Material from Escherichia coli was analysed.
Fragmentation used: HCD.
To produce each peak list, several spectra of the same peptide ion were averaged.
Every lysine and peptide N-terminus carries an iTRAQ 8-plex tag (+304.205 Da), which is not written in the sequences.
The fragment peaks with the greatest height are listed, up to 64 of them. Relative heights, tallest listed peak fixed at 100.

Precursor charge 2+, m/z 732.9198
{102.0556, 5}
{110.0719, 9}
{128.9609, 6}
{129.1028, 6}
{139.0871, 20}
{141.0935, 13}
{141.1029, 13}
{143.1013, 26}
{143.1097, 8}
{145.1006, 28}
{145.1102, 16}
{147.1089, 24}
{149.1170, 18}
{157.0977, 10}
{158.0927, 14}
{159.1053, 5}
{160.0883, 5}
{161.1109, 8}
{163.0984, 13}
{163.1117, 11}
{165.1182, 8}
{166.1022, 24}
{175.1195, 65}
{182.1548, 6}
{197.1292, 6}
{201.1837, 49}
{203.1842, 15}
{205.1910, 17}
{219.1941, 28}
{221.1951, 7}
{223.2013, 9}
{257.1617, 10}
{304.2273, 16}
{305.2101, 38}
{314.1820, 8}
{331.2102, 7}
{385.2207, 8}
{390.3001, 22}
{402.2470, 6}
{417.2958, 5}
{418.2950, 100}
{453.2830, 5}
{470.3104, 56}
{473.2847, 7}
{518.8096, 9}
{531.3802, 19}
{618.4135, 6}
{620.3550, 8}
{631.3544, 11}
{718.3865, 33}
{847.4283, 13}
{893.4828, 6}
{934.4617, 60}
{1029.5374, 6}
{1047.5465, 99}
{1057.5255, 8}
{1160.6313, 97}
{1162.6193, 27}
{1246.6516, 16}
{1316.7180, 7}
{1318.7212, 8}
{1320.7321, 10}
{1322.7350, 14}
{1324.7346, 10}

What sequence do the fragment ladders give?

The precursor, m/z 732.9198 with charge state 2+, has neutral mass 1463.825 Da.

y ions, from the C-terminus, starting at water plus a proton (19.018):
y1 175.1195: +156.1017 = R
y? 331.2102: +156.0907 = possibly R, or G + V
y? 402.2470: +71.0368 = A
y? 473.2847: +71.0377 = A
y? 631.3544: +158.0697 = possibly A + S, or G + T
y? 718.3865: +87.0321 = S
y? 847.4283: +129.0418 = E
y? 934.4617: +87.0334 = S
y? 1047.5465: +113.0848 = L/I
The whole peptide (MH+) lies 417.29 above the last y ion, matching L/I with the terminal +304.21

b series, reading in from the N-terminus, initial value a proton (1.007):
b1 418.2950: +417.2877 = L/I with the terminal +304.21
b2 531.3802: +113.0852 = L/I
b3 618.4135: +87.0333 = S

Reading, N- to C-terminus: LLSES[gap 158.0697]AA[gap 156.0907]R (unresolved stretches are given as masses). L = Leu or Ile.

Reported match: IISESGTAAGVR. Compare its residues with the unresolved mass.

Gap 158.0697 -> GT (158.069)
Gap 156.0907 -> GV (156.090)
The peptide's calculated mass is 1463.825 Da.

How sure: 0.99
Ion assignments:
102.0556 imm E
158.0927 y(1)-NH3
175.1195 y(1)
257.1617 y(2)-NH3
305.2101 cleaved tag
314.1820 y(3)-NH3
331.2102 y(3)
385.2207 y(4)-NH3
390.3001 a(1)
402.2470 y(4)
418.2950 b(1)
473.2847 y(5)
531.3802 b(2)
618.4135 b(3)
631.3544 y(7)
718.3865 y(8)
847.4283 y(9)
934.4617 y(10)
1029.5374 y(11)-H2O
1047.5465 y(11)